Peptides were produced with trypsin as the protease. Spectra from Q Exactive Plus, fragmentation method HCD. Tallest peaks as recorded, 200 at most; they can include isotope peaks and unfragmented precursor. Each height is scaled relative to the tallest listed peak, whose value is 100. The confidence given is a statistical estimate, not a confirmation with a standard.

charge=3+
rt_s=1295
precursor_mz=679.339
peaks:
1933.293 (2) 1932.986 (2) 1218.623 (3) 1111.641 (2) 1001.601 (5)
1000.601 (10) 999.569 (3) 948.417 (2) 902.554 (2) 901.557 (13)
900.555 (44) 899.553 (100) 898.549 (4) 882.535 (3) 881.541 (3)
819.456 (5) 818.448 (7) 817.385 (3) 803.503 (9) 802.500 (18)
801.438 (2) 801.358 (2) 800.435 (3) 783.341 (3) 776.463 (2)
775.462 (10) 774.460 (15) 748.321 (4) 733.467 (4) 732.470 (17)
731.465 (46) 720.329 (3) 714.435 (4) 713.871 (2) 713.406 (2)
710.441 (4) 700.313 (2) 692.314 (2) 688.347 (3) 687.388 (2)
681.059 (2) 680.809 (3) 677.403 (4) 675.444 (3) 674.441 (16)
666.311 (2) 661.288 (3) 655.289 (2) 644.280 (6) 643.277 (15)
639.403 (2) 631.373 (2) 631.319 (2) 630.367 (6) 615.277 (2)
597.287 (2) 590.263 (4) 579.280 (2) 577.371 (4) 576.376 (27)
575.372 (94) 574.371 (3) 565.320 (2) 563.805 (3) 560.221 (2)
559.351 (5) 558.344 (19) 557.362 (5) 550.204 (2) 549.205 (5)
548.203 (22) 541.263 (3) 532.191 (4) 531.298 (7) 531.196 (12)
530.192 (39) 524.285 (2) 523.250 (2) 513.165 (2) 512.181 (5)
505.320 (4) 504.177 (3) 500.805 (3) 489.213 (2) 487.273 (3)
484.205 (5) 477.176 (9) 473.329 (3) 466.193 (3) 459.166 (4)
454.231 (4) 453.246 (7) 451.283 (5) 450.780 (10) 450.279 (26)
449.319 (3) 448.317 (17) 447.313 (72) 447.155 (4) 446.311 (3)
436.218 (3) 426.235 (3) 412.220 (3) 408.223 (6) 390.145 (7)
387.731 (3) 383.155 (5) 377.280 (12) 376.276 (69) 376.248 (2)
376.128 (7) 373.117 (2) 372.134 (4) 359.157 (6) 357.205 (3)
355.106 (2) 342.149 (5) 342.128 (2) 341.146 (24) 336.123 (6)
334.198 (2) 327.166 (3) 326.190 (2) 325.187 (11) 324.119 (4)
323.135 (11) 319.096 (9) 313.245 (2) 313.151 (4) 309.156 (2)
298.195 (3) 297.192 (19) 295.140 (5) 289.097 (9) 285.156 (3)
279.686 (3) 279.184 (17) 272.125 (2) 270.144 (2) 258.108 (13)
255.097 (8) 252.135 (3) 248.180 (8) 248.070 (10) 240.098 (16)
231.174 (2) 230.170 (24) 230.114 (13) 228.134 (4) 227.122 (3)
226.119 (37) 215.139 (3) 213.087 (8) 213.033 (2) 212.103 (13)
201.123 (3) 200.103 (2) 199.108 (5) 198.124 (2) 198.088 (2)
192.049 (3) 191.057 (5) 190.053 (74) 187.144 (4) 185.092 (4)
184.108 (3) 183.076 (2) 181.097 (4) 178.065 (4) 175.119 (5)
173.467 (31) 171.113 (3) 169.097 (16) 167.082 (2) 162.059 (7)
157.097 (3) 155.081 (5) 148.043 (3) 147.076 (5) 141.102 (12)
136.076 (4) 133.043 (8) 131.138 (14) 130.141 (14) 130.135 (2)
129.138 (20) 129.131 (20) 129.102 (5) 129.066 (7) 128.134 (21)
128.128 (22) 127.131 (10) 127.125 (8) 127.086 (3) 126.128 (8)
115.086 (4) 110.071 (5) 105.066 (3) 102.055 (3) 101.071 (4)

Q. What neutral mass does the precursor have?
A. The m/z less the proton mass (1.00728), all multiplied by 3, is 2034.995 Da.

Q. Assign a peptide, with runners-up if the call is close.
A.
1. [+42.0106]-M[+15.9949]EQTLSC[+57.0215]QTPAGVQAK[+229.1629] (99%)

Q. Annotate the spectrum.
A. 101.071 Imm-Q, 102.055 Imm-E, 126.128 reporter ion, 127.125 reporter ion, 127.131 reporter ion, 128.128 reporter ion, 128.134 reporter ion, 129.066 AG internal, 129.102 GV-CO internal, 129.131 reporter ion, 129.138 reporter ion, 130.135 reporter ion, 130.141 reporter ion, 131.138 reporter ion, 133.043 Imm-C(cam), 141.102 PA-CO internal, 157.097 GV internal, 162.059 a1+, 169.097 PA internal, 171.113 TP-CO internal, 181.097 TP-H2O internal, 187.144 TL-CO internal, 190.053 b1+, 191.057 b1+ isotope, 199.108 TP internal, 200.103 QA internal, 201.123 LS internal, 212.103 QT-H2O internal, 215.139 TL internal, 226.119 PAG internal, 227.122 PAG internal isotope, 228.134 VQ internal, 230.114 QT internal, 230.170 whole tag, 231.174 whole tag isotope, 240.098 EQ-H2O internal, 248.070 SC[+57.0215] internal, 252.135 TPA-H2O internal, 255.097 b2-CH4SO+, 258.108 EQ internal, 270.144 TPA internal, 285.156 GVQ internal, 289.097 C[+57.0215]Q internal, 309.156 QTP-H2O internal, 319.096 b2+, 325.187 PAGV internal, 326.190 PAGV internal isotope, 327.166 QTP internal, 341.146 EQT-H2O internal, 342.149 EQT-H2O internal isotope, 359.157 EQT internal, 372.134 C[+57.0215]QT-H2O internal, 376.128 SC[+57.0215]Q internal, 376.276 y1+, 377.280 y1+ isotope, 383.155 b3-CH4SO+, 390.145 C[+57.0215]QT internal, 447.155 b3+, 447.313 y2+, 448.317 y2+ isotope, 449.319 y2+ 2nd isotope, 450.279 y7++, 450.780 y7++ isotope, 451.283 y7++ 2nd isotope, 453.246 PAGVQ internal, 477.176 SC[+57.0215]QT internal, 484.205 b4-CH4SO+, 489.213 LSC[+57.0215]Q internal, 500.805 y8++, 524.285 PAGVQA internal, 530.192 b4-H2O+, 531.196 b4-H2O+ isotope, 548.203 b4+, 549.205 b4+ isotope, 550.204 b4+ 2nd isotope, 557.362 y3-H2O+, 558.344 y3-NH3+, 559.351 y3-NH3+ isotope, 575.372 y3+, 576.376 y3+ isotope, 597.287 b5-CH4SO+, 643.277 b5-H2O+, 644.280 b5-H2O+ isotope, 661.288 b5+, 674.441 y4+, 675.444 y4+ isotope, 714.435 y5-NH3+, 720.329 a6+, 731.465 y5+, 732.470 y5+ isotope, 733.467 y5+ 2nd isotope, 748.321 b6+, 802.500 y6+, 803.503 y6+ isotope, 899.553 y7+, 900.555 y7+ isotope, 901.557 y7+ 2nd isotope, 902.554 y7+ 3rd isotope, 1000.601 y8+, 1001.601 y8+ isotope, 1111.641 y9-NH3+

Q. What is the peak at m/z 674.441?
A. m/z 674.441 corresponds to y4+, i.e. the last 4 residues (VQAK), charge 1+.

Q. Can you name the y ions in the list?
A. y1, y2, y3, y4, y5, y6, y7 and y8.

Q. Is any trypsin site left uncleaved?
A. It has none.